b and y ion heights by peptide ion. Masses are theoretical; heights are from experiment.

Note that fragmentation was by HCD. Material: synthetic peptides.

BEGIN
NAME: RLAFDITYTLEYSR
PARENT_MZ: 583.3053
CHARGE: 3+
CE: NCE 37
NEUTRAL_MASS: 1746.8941
m/z           norm. int.    Ion
=========================================
175.12        170           y1
262.15        60            y2
270.19        10            b2
341.23        50            b3
409.23        50            b7++
425.21        280           y3
488.30        80            b4
554.26        390           y4
603.32        1000          b5
667.34        340           y5
716.41        230           b6
768.39        400           y6
817.46        190           b7
931.45        210           y7
980.52        60            b8
1032.50       50            y8
1081.57       30            b9
END

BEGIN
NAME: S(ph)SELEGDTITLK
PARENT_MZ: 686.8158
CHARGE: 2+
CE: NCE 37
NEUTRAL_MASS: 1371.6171
m/z           norm. int.    Ion
=========================================
147.11        820           y1
255.04        290           b2
260.20        330           y2
361.24        710           y3
384.08        460           b3
474.33        190           y4
575.38        410           y5
747.42        1000          y7
876.47        670           y8
989.55        810           y9
END

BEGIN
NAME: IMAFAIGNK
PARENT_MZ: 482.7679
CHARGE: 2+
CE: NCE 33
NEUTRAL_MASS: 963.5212
m/z           norm. int.    Ion
=========================================
147.11        270           y1
245.13        460           b2
261.16        220           y2
316.17        130           b3
318.18        660           y3
431.26        430           y4
463.24        20            b4
502.30        470           y5
534.27        20            b5
649.37        370           y6
720.40        1000          y7
851.44        350           y8
END

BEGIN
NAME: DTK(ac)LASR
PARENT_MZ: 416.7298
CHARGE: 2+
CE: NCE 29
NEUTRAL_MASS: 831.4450
m/z           norm. int.    Ion
=========================================
175.12        160           y1
217.08        90            b2
262.15        180           y2
308.69        200           y5++
333.19        550           y3
359.22        60            y6++
387.19        150           b3
446.27        1000          y4
616.38        560           y5
END

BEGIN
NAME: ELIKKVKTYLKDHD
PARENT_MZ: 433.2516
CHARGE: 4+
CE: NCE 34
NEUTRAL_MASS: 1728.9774
m/z           norm. int.    Ion
=========================================
134.04        410           y1
243.13        100           b2
257.62        60            y4++
271.10        1000          y2
314.16        70            y5++
373.53        40            y9+++
386.13        860           y3
395.69        80            y6++
416.23        100           y10+++
446.21        160           y7++
458.93        300           y11+++
470.81        40            b8++
496.62        250           y12+++
510.26        300           y8++
514.23        910           y4
532.99        50            b13+++
559.80        140           y9++
623.84        390           y10++
627.31        370           y5
687.89        280           y11++
790.37        230           y6
891.42        310           y7
1019.52       90            y8
1118.58       60            y9
END

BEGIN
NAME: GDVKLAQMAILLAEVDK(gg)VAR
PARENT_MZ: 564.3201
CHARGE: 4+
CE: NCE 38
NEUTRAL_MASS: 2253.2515
m/z           norm. int.    Ion
=========================================
175.12        220           y1
246.16        220           y2
272.12        40            b3
345.22        200           y3
356.70        70            b7++
401.23        50            y6++
501.27        120           y8++
513.30        90            b5
514.28        50            b10++
557.81        110           y9++
584.34        220           b6
587.36        290           y4
702.39        570           y5
712.40        530           b7
801.46        480           y6
843.44        190           b8
914.48        200           b9
930.50        570           y7
1001.54       1000          y8
1027.56       60            b10
1114.62       340           y9
END

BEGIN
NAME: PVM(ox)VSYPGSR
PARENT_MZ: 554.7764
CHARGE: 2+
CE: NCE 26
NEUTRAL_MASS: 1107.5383
m/z           norm. int.    Ion
=========================================
175.12        40            y1
197.13        510           b2
319.17        20            y3
344.16        720           b3
416.23        430           y4
443.23        250           b4
456.72        280           y8++
506.25        190           y9++
530.26        130           b5
579.29        300           y5
666.32        900           y6
693.33        30            b6
765.39        760           y7
912.42        1000          y8
1011.49       130           y9
END

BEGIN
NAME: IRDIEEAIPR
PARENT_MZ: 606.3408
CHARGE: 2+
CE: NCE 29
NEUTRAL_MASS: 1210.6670
m/z           norm. int.    Ion
=========================================
175.12        500           y1
270.19        310           b2
272.17        548           y2
314.18        48            b5++
385.22        262           b3
456.29        738           y4
498.30        48            b4
549.80        143           y9++
585.34        571           y5
627.35        310           b5
714.38        310           y6
756.39        595           b6
940.51        905           b8
942.49        1000          y8
1037.56       119           b9
END

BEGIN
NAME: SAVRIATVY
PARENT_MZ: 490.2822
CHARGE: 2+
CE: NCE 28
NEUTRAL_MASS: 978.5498
m/z           norm. int.    Ion
=========================================
159.08        50            b2
182.08        790           y1
281.15        120           y2
299.69        10            b6++
350.21        60            b7++
414.25        40            b4
527.33        20            b5
598.37        160           b6
699.41        650           b7
722.42        40            y6
798.48        1000          b8
821.49        80            y7
END

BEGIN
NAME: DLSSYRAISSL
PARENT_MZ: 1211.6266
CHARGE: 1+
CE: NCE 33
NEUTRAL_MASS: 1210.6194
m/z           norm. int.    Ion
=========================================
219.13        10            y2
229.12        60            b2
306.17        10            y3
316.15        40            b3
403.18        30            b4
566.25        30            b5
646.39        40            y6
722.35        270           b6
793.38        60            b7
809.45        60            y7
896.48        40            y8
906.47        50            b8
983.52        140           y9
993.50        40            b9
1080.53       110           b10
1096.60       1000          y10
END